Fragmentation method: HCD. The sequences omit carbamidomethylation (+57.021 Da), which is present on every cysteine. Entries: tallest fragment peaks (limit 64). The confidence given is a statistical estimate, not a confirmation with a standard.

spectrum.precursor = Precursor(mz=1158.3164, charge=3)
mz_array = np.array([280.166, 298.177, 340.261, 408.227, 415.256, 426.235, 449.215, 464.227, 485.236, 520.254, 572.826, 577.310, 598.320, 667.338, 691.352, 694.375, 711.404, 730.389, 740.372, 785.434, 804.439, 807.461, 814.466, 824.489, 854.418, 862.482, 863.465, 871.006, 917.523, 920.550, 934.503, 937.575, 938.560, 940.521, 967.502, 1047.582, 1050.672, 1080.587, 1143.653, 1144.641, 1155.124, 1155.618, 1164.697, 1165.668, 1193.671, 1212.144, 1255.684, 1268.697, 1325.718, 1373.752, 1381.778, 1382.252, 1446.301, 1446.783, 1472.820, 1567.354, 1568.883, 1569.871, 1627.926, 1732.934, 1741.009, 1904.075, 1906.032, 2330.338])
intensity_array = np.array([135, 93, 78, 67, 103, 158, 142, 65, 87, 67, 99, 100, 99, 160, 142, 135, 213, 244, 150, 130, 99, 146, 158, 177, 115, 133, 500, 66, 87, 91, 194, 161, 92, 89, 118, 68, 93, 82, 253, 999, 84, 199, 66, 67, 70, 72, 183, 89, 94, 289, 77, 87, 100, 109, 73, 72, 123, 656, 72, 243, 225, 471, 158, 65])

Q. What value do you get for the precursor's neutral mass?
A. Applying (m/z − 1.00728) × 3 yields 3471.927 Da.

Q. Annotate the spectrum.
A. 415.256 = y_4, 667.338 = y_6 +HN(deam), 863.465 = y_8 +PV, 934.503 = y_9 +A, 1047.582 = y_10 +L, 1144.641 = y_11 +P, 572.826 = y_11(2+), 1373.752 = y_13 +TQ, 1472.820 = y_14 +V, 1569.871 = y_15 +P, 785.434 = y_15(2+), 1732.934 = y_16 +Y, 1155.124 = y_21(2+), 1212.144 = y_22(2+) +N, 1268.697 = y_23(2+) +L, 1381.778 = y_25(2+) +LL, 1446.301 = y_26(2+) +E, 1567.354 = y_28(2+) +NQ, 340.261 = b_3 +LLL, 711.404 = b_6 +NQE, 824.489 = b_7 +L, 937.575 = b_8 +L, 1050.672 = b_9 +L, 1164.697 = b_10 +N, 1627.926 = b_14, 814.466 = b_14(2+), 1741.009 = b_15 +I, 871.006 = b_15(2+), 1904.075 = b_16 +Y, 1255.684 = y_12-17, 694.375 = b_6-17, 807.461 = b_7-17, 920.550 = b_8-17, 280.166 = int. PVT-18, 298.177 = int. PVT, 426.235 = int. LNPT, 449.215 = int. PVHN(deam), 464.227 = int. PTHQ, 485.236 = int. LNQE, 577.310 = int. PTHQI, 740.372 = int. PTHQIY, 1155.618 = y_21(2+) isotope

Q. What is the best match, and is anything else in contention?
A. LLLNQELLLNPTHQIYPVTQPLAPVHN(deam)PISV
Chance of being right: 0.99

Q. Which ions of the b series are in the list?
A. b3, b6, b7, b8, b9, b10, b14, b15 and b16.

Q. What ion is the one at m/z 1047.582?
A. m/z 1047.582 = y_10; the last 10 residues (LAPVHNPISV), charge 1+.

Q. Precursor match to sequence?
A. m/z calculated: 1158.3116. Resulting error: +4.1 ppm.